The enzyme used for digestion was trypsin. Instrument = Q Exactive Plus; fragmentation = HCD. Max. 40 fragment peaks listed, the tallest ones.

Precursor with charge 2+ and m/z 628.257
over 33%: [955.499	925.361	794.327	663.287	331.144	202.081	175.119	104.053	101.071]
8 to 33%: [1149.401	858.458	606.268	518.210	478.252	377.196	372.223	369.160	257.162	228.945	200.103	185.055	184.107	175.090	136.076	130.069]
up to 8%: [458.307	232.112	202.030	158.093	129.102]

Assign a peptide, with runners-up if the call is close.
MAQMMGGGDMAR - 99%

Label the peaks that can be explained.
101.07 is Q immonium, 104.05 is M immonium, 158.09 is y1-NH3, 175.09 is a2, 175.12 is y1, 200.10 is int(AQ), 331.14 is b3, 377.20 is y3, 518.21 is y10-H2O(2+), 606.27 is y6, 663.29 is y7, 794.33 is y8, 925.36 is y9

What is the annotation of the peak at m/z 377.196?
The ion y3 gives the peak at m/z 377.196; it corresponds to the last 3 residues (MAR), charge 1+.

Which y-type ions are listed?
y1, y3, y6, y7, y8 and y9.

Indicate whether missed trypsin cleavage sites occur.
There are none.